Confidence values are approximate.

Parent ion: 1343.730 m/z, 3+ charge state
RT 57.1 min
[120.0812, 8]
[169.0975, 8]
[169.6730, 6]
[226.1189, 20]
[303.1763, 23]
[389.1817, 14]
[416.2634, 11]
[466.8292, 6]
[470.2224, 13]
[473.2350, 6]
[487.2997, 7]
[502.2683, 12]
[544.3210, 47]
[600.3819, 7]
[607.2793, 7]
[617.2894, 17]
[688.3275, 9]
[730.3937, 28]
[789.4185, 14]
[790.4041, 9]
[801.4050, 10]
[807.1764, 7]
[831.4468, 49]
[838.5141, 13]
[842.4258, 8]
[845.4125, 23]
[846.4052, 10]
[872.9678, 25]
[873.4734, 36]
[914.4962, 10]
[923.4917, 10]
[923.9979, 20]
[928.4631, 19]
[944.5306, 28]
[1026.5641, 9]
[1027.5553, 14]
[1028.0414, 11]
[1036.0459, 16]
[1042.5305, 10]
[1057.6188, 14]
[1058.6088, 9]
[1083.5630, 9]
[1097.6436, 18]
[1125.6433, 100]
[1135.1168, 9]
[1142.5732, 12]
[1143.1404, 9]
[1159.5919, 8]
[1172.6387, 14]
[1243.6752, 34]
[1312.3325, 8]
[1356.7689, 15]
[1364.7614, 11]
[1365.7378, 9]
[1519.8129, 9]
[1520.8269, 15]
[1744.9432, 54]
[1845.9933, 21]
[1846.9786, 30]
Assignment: GLLLRLGDMGVPAATEFLDTITPQYIADLITWGAIGAR, probability 99%
Calculated mass: 4028.1445 Da
Intensity explained: 76%
Bond coverage: 19 of 37
Source protein: Phospho-2-dehydro-3-deoxyheptonate aldolase (Amuc_0744, B2UQ45)
Species: Akkermansia muciniphila
Order not fixed by the main ion series: G1-D8, M9-G10, P12-A14, T15-T20, P23-Q24, G36-R38
Fragment ions:
m/z 120.0812: immonium F
m/z 169.0975: int. PA
m/z 226.1189: int. PQ
m/z 303.1763: y3
m/z 389.1817: int. PQY
m/z 416.2634: y4
m/z 470.2224: int. PAATE
m/z 487.2997: y5
m/z 502.2683: int. PQYI
m/z 544.3210: y6
m/z 617.2894: int. PAATEF
m/z 688.3275: int. PQYIAD
m/z 730.3937: y7
m/z 789.4185: b16-NH3 2+
m/z 831.4468: y8
m/z 838.5141: b8
m/z 872.9678: y16 2+
m/z 873.4734: y16 2+ iso1
m/z 914.4962: y17-H2O 2+
m/z 923.4917: y17 2+
m/z 923.9979: y17 2+ iso1
m/z 944.5306: y9
m/z 1026.5641: b10
m/z 1027.5553: b20-NH3 2+
m/z 1036.0459: b20 2+
m/z 1057.6188: y10
m/z 1097.6436: a11
m/z 1125.6433: b11
m/z 1172.6387: y11
m/z 1243.6752: y12
m/z 1356.7689: y13
m/z 1364.7614: b14
m/z 1519.8129: y14
m/z 1520.8269: y14 iso1
m/z 1744.9432: y16
m/z 1845.9933: y17

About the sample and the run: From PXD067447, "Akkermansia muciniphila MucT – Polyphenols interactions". The sample comes from Akkermansia muciniphila ATCC BAA-835. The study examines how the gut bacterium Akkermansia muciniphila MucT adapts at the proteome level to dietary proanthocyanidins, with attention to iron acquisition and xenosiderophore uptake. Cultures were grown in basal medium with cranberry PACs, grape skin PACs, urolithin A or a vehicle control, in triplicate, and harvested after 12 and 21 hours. Experimental condition: strain: MucT (ATCC BAA-835); material: cells; medium: basal medium; treatment: vehicle control; time: 21 h. The digest was prepared with trypsin. Run on Orbitrap Exploris 480, fragmented with HCD.